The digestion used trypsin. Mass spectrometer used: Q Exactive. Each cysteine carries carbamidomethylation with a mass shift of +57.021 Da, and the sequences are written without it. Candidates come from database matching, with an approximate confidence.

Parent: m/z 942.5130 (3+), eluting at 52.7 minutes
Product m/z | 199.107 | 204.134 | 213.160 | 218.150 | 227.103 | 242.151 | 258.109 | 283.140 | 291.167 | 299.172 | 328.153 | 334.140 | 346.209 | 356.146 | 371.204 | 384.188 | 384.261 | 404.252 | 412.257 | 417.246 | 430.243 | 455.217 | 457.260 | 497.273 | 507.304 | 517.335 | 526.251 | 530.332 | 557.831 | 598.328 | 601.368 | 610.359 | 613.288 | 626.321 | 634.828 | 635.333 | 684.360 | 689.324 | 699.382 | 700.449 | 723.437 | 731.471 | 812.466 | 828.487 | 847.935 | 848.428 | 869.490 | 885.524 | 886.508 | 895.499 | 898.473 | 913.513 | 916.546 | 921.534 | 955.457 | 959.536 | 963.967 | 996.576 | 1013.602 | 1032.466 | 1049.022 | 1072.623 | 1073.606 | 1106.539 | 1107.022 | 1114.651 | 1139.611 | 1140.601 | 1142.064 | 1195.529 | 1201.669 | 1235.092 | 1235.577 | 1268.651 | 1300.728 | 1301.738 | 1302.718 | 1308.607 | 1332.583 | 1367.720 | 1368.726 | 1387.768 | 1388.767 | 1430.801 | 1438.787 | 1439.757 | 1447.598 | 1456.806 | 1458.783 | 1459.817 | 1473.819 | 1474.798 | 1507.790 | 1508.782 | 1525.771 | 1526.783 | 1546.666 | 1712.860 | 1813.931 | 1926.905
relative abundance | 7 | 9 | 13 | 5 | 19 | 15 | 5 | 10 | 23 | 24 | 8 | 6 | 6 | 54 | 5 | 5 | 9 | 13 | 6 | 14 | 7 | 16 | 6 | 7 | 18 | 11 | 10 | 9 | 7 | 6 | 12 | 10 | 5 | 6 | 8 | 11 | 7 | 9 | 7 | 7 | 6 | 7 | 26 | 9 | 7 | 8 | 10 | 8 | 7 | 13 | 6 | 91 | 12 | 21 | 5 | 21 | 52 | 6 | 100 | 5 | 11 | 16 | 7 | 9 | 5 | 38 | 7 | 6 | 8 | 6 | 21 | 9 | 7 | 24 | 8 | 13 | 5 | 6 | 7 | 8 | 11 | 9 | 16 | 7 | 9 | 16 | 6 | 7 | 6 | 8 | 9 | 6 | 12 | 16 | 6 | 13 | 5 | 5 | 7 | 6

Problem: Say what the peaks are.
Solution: 204.134 y2 | 291.167 y3 | 404.252 y4 | 517.335 y5 | 731.471 y7 | 916.546 y9 | 1013.602 y10 | 507.304 y10++ | 1114.651 y11 | 557.831 y11++ | 1300.728 y12 | 1387.768 y13 | 1458.783 y14 | 371.204 b3 | 598.328 b5 | 699.382 b6 | 812.466 b7 | 913.513 b8 | 457.260 b8++ | 1139.611 b10 | 1268.651 b11 | 634.828 b11++ | 1367.720 b12 | 684.360 b12++ | 996.576 y10-NH3 | 895.499 b8-H2O | 497.273 b9-NH3++ | 626.321 b11-NH3++ | 1507.790 b14-H2O | 199.107 internal TP | 227.103 internal PE | 283.140 internal PGQ | 328.153 internal TPE | 356.146 internal PEE | 384.188 internal TPGQ | 455.217 internal PEEV | 526.251 internal PEEVA | 610.359 internal PGQTLL | 613.288 internal PEEVAS | 635.333 b11++ M+1 | 1368.726 b12 M+1 | 1508.782 b14-H2O M+1

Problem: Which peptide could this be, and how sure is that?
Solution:
1) RVDLNTLTPEEVASWTPGQTLLLSGK - 0.99
Probably co-isolated: LVFGEADGLPGLIVDHYVEDSGDASPR (3+), giving 213.160 b2 | 430.243 y4 | 689.324 y7 | 1032.466 y10 | 1195.529 y11 | 1332.583 y12